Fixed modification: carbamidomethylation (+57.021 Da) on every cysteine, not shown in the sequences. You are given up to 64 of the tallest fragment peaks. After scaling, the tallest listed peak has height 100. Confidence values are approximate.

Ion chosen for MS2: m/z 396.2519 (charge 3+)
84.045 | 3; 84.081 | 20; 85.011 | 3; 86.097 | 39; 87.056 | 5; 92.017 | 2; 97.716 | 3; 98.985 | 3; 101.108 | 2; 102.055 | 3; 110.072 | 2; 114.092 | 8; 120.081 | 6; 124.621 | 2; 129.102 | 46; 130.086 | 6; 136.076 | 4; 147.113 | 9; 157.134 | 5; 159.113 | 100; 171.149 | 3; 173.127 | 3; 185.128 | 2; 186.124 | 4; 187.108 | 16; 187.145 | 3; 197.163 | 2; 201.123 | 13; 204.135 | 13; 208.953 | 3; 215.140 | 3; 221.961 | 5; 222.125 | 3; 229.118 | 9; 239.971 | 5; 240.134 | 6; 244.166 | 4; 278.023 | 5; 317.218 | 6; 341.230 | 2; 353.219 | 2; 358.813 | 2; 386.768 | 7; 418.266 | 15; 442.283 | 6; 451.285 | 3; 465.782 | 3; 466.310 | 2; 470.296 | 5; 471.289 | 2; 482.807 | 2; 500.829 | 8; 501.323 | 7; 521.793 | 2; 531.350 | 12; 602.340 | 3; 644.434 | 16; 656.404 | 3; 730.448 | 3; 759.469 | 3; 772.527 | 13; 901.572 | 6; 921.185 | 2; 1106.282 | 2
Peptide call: SVVEKLITLGK [0.99]
Mods: none
Formula: C54H99N13O16
Mass error: +0.5 ppm
Explained intensity: 77%
Backbone bonds with an ion: 9 of 10
Protein match: Large ribosomal subunit protein bL17 (rplQ, Q99S46)
Observed mass: 1185.734 Da
Stretches of unproven order: S1-V2
Peak assignments:
84.045 | 3 imm. E-H2O; 84.081 | 20 imm. K-NH3; 85.011 | 3 ?; 86.097 | 39 imm. L/I; 87.056 | 5 ?; 92.017 | 2 ?; 97.716 | 3 ?; 98.985 | 3 ?; 101.108 | 2 imm. K; 102.055 | 3 imm. E; 110.072 | 2 ?; 114.092 | 8 ?; 120.081 | 6 ?; 124.621 | 2 ?; 129.102 | 46 y1-H2O; 130.086 | 6 y1-NH3; 136.076 | 4 ?; 147.113 | 9 y1; 157.134 | 5 ?; 159.113 | 100 y3++; 171.149 | 3 ?; 173.127 | 3 ?; 185.128 | 2 ?; 186.124 | 4 y2-H2O; 187.108 | 16 b2; 187.145 | 3 internal IT-CO; 197.163 | 2 ?; 201.123 | 13 y4-NH3++; 204.135 | 13 y2; 208.953 | 3 ?; 215.140 | 3 internal IT; 221.961 | 5 ?; 222.125 | 3 ?; 229.118 | 9 internal VE; 239.971 | 5 ?; 240.134 | 6 ?; 244.166 | 4 ?; 278.023 | 5 ?; 317.218 | 6 y3; 341.230 | 2 ?; 353.219 | 2 ?; 358.813 | 2 ?; 386.768 | 7 y7++; 418.266 | 15 y4; 442.283 | 6 y8-H2O++; 451.285 | 3 y8++; 465.782 | 3 ?; 466.310 | 2 ?; 470.296 | 5 internal VEKL; 471.289 | 2 ?; 482.807 | 2 ?; 500.829 | 8 y9++; 501.323 | 7 ?; 521.793 | 2 ?; 531.350 | 12 y5; 602.340 | 3 ?; 644.434 | 16 y6; 656.404 | 3 b6; 730.448 | 3 ?; 759.469 | 3 ?; 772.527 | 13 y7; 901.572 | 6 y8; 921.185 | 2 ?; 1106.282 | 2 ?

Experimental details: organism=Staphylococcus aureus. Cytoplasmic protein extracts from cells grown 6 h, trypsin digestion, label-free spectral count nanoLC-MS/MS (TripleTOF 5600 or Q Exactive), in triplicate. Conditions of this sample: material: cytoplasmic proteins; method: label-free nanoLC-MS/MS. The digest was prepared with trypsin.